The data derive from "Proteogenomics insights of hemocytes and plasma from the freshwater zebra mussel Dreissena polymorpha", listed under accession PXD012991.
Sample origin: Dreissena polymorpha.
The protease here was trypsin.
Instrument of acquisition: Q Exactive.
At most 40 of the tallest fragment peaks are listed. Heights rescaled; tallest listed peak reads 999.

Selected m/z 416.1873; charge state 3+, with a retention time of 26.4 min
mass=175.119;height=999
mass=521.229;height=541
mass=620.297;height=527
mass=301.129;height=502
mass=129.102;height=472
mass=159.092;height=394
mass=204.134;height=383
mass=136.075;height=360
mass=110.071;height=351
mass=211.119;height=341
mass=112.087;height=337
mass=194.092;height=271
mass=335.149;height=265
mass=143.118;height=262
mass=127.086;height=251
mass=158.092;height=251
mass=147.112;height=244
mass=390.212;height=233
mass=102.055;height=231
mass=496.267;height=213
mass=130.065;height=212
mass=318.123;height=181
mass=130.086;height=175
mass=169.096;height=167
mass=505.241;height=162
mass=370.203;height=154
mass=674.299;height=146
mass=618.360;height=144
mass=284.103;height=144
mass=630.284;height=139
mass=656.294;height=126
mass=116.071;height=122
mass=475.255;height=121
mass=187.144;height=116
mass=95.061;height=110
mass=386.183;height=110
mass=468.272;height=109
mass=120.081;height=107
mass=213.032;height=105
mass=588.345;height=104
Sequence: YHPGTGEDWGK
Posterior probability: 99%
Mods: none
Elemental formula: C56H75N15O18
Theoretical neutral mass: 1245.5415 Da
Mass error: -1.1 ppm
Backbone bonds with an ion: 5 of 10
Protein match: Transmembrane 9 superfamily member (DPMN_138127, A0A9D4JH00)
Protein positions: 200-210
Organism: Dreissena polymorpha
Observed mass: 1245.540 Da
Labelled peaks:
mass=175.119;height=999 <?>
mass=521.229;height=541 <?>
mass=620.297;height=527 <?>
mass=301.129;height=502 <b2>
mass=129.102;height=472 <y1-H2O>
mass=159.092;height=394 <imm W>
mass=204.134;height=383 <y2>
mass=136.075;height=360 <imm Y>
mass=110.071;height=351 <imm H>
mass=211.119;height=341 <?>
mass=112.087;height=337 <?>
mass=194.092;height=271 <?>
mass=335.149;height=265 <?>
mass=143.118;height=262 <?>
mass=127.086;height=251 <?>
mass=158.092;height=251 <?>
mass=147.112;height=244 <y1>
mass=390.212;height=233 <y3>
mass=102.055;height=231 <imm E>
mass=496.267;height=213 <?>
mass=130.065;height=212 <?>
mass=318.123;height=181 <?>
mass=130.086;height=175 <y1-NH3>
mass=169.096;height=167 <?>
mass=505.241;height=162 <y4>
mass=370.203;height=154 <?>
mass=674.299;height=146 <?>
mass=618.360;height=144 <?>
mass=284.103;height=144 <?>
mass=630.284;height=139 <?>
mass=656.294;height=126 <?>
mass=116.071;height=122 <?>
mass=475.255;height=121 <?>
mass=187.144;height=116 <?>
mass=95.061;height=110 <?>
mass=386.183;height=110 <?>
mass=468.272;height=109 <?>
mass=120.081;height=107 <?>
mass=213.032;height=105 <?>
mass=588.345;height=104 <?>